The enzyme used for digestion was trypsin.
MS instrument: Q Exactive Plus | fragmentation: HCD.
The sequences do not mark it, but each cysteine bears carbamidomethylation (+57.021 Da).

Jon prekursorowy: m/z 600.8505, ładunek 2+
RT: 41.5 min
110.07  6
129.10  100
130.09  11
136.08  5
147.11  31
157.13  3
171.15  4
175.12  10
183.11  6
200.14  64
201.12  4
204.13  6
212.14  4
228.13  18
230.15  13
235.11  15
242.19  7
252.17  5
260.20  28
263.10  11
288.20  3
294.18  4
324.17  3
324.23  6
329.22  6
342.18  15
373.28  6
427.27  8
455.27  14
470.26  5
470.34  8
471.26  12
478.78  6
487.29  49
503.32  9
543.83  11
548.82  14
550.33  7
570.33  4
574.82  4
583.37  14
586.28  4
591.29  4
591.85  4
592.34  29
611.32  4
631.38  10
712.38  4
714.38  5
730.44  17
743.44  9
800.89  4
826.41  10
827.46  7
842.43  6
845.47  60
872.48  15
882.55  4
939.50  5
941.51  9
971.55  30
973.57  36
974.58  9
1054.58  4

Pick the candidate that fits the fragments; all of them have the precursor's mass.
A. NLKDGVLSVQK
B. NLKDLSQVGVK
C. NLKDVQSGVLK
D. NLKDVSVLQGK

NLKDVQSGVLK, labeled C.

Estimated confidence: 0.99
Peaks accounted for: [(147.11, "y_1"), (260.20, "y_2"), (503.32, "y_5"), (631.38, "y_6"), (730.44, "y_7"), (845.47, "y_8"), (973.57, "y_9"), (487.29, "y_9++"), (228.13, "b_2"), (471.26, "b_4"), (570.33, "b_5"), (842.43, "b_8"), (941.51, "b_9"), (1054.58, "b_10"), (129.10, "y_1-H2O"), (130.09, "y_1-NH3"), (242.19, "y_2-H2O"), (827.46, "y_8-H2O"), (478.78, "y_9-NH3++"), (200.14, "a_2"), (591.85, "precursor-H2O++"), (592.34, "precursor-NH3++")]